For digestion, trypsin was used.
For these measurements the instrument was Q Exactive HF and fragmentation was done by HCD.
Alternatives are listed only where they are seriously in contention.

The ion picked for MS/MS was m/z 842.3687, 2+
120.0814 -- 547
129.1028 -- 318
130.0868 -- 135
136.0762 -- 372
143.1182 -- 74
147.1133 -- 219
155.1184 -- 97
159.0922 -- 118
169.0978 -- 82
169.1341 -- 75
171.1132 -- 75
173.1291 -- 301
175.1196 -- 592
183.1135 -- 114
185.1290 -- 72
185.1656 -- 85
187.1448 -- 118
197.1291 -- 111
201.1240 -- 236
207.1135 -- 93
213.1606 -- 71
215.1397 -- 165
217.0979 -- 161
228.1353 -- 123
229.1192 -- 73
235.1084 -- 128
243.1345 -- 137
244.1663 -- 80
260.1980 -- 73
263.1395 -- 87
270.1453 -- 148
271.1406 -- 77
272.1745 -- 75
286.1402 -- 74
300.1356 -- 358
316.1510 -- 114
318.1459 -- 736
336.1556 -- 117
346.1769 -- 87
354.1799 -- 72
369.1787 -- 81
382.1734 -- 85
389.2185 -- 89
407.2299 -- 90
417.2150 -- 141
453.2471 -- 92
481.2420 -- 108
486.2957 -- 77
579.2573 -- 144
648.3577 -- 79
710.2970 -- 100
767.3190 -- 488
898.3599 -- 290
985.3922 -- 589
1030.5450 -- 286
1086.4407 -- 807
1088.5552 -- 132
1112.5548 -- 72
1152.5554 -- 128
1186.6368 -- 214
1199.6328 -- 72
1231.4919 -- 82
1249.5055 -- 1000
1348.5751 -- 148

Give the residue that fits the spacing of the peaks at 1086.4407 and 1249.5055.
Difference 163.0648, in line with tyrosine (Y) (residue mass 163.0633).

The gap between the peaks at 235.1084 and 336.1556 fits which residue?
Difference 101.0472, in line with threonine (T) (residue mass 101.0477).

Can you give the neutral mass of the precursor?
With 1.00728 as the proton mass, (m/z − 1.00728) × 2 = 1682.723 Da.

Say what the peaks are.
imm. F = 120.0814, imm. Y = 136.0762, int(TV-CO) = 173.1291, y1 = 175.1196, int(TV-H2O) = 183.1135, int(TV) = 201.1240, a2 = 207.1135, b2-H2O = 217.0979, b2 = 235.1084, int(VY) = 263.1395, b3-H2O = 318.1459, b3 = 336.1556, b4-H2O = 417.2150, y5 = 579.2573, y6 = 710.2970, y7 = 767.3190, y8 = 898.3599, y9 = 985.3922, y10 = 1086.4407, y11-H2O = 1231.4919, y11 = 1249.5055, y12 = 1348.5751

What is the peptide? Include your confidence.
FSTVYTSMGMSMADR (very strong)

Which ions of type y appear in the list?
y1, y5, y6, y7, y8, y9, y10, y11 and y12.

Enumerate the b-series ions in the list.
b2 and b3.